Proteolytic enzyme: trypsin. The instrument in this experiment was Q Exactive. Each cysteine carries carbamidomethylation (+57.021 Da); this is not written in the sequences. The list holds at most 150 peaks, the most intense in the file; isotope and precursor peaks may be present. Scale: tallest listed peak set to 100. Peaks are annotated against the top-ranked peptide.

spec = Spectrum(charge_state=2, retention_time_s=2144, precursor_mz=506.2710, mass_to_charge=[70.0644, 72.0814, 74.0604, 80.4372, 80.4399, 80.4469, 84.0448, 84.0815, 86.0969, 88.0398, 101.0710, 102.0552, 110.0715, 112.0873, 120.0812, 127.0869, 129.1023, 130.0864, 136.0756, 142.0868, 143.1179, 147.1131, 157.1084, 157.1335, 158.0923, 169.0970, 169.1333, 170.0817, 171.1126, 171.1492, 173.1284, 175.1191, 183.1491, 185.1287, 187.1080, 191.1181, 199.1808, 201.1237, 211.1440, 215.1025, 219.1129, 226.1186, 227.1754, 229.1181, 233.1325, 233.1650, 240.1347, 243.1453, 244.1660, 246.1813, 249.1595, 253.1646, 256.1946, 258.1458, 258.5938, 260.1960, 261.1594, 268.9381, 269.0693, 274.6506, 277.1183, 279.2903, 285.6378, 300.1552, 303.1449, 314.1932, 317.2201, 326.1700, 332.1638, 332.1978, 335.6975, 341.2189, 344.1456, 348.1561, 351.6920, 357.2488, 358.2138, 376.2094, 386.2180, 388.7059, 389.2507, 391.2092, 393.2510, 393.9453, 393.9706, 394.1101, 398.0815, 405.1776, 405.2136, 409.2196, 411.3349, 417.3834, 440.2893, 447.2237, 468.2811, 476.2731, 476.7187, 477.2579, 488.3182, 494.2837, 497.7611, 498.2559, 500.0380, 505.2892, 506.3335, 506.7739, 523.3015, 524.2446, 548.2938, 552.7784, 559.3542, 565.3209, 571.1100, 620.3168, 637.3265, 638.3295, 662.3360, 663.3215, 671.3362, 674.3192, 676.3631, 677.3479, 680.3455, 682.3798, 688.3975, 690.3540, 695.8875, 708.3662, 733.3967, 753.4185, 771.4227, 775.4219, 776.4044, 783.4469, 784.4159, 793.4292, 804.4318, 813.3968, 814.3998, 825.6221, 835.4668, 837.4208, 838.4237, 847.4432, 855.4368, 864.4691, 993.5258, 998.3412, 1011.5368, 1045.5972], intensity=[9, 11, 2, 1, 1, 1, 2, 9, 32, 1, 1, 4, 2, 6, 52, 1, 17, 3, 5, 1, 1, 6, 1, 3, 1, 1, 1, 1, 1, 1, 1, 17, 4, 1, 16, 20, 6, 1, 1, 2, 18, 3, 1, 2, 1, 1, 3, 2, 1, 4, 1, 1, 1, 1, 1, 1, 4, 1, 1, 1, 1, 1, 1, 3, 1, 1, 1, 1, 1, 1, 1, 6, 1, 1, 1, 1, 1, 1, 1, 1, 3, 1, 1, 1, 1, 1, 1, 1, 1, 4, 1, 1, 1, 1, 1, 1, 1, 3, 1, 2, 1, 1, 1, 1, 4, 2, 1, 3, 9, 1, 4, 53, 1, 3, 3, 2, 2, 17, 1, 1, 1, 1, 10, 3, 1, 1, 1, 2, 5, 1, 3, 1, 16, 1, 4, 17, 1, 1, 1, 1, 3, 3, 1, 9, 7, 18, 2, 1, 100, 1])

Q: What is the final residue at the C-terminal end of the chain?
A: Arginine, i.e. R.

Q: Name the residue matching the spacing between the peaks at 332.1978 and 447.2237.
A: Measured gap 115.0259 versus residue mass 115.0269: a match to aspartate (D).

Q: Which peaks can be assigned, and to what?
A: [(86.0969, "L/I immonium"), (88.0398, "D immonium"), (112.0873, "R-NH3 immonium"), (120.0812, "F immonium"), (136.0756, "Y immonium"), (157.1084, "y1-H2O"), (157.1335, "int(AL-CO)"), (158.0923, "y1-NH3"), (175.1191, "y1"), (185.1287, "int(AL)"), (191.1181, "a2"), (201.1237, "int(LD-CO)"), (219.1129, "b2"), (229.1181, "int(LD)"), (274.6506, "y4-NH3++"), (300.1552, "int(ALD)"), (314.1932, "y2-NH3"), (332.1638, "y5-NH3++"), (332.1978, "b3"), (388.7059, "y6-NH3++"), (391.2092, "int(AYR)"), (447.2237, "b4"), (476.2731, "y3-H2O"), (477.2579, "y3-NH3"), (494.2837, "y3"), (497.7611, "prec-NH3++"), (548.2938, "y4-NH3"), (565.3209, "y4"), (662.3360, "y5-H2O"), (680.3455, "y5"), (775.4219, "y6-H2O"), (776.4044, "y6-NH3"), (793.4292, "y6"), (837.4208, "b7"), (838.4237, "b7 iso1"), (847.4432, "y7-NH3"), (864.4691, "y7"), (1011.5368, "prec")]

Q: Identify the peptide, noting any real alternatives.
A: FALDAYRR (firm, 99%)
Looks chimeric with: DVEKPIFEAVNKK, 3+, precursor 506.28. Ions: y1 147.1131, b2 215.1025, b3 344.1456, y3 389.2507, y4 488.3182, y5 559.3542, b6 682.3798, y6 688.3975, y7 835.4668, y9 1045.5972